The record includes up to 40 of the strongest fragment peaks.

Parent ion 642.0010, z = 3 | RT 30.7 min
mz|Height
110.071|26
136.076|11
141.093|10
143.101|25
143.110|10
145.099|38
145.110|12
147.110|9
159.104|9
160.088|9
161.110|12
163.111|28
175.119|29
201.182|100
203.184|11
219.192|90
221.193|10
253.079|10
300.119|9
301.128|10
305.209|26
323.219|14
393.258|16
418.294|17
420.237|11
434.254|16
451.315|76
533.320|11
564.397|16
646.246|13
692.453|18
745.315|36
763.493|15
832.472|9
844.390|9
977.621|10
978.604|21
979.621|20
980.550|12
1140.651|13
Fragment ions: 451.315 y(1) | 745.315 b(6) | 305.209 cleaved tag | 110.071 imm. H | 692.453 y(4) | 564.397 y(2) | 763.493 y(5) | 646.246 b(5) | 136.076 imm. Y | 301.128 b(2) | 844.390 b(7)
Proposed peptide: HYTDEVVSTEAGAIK[iTRAQ8plex] (99%)
PTMs: an iTRAQ 8-plex tag on K15 | Calculated mass: 1922.9892 Da | Bond coverage: 8 of 14 | Species: Penaeus vannamei | Precursor neutral mass: 1922.981 Da

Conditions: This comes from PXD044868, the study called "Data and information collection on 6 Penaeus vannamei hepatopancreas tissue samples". Origin (species): Penaeus vannamei. Conditions of this sample: material: hepatopancreas; treatment: white spot syndrome virus infection; time: 12 h post infection. Protease for the digest: trypsin. For these measurements the instrument was Q Exactive HF.